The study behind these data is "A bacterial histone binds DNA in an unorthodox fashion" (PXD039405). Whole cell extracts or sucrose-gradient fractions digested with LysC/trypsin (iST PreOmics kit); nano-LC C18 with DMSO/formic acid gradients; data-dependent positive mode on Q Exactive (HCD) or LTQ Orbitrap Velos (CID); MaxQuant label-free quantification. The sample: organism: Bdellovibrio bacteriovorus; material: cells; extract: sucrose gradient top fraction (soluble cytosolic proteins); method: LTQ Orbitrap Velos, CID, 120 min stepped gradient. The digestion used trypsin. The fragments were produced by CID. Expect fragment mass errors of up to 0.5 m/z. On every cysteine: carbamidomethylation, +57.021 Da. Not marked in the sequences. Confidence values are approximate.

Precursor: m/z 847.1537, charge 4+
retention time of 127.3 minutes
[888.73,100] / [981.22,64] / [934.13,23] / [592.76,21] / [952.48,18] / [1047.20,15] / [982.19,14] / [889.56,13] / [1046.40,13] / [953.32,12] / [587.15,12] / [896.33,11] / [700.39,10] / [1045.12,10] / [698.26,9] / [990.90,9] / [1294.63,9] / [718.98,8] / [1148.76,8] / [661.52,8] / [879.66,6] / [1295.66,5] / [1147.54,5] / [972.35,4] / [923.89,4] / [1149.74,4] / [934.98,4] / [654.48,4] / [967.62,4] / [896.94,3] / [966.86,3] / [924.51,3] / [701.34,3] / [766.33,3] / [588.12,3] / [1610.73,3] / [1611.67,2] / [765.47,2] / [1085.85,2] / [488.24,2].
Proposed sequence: MGDIAVINFEGFMGGAPLEN(+0.98)GSGTDHHLELGAK (75%)
Neutral mass: 3384.586 Da
Peak identities:
ion	m/z
y13^2	661.52
y14^2	718.98
y17^2	888.73
y17^3	592.76
y18^2	923.89
y19^2	952.48
y20^2	981.22
y20^3	654.48
y21^2	1046.40
y21^3	698.26
y23^2	1148.76
y23^3	766.33
y26^3	896.33
y27^3	934.13
y29^3	990.90
y32^3	1085.85
b5	488.24
b6	587.15
b7	700.39
b11	1147.54
b12	1294.63
b16	1610.73
y17-H2O^2	879.66
b6 13C	588.12
b7 13C	701.34
b12 13C	1295.66
b16 13C	1611.67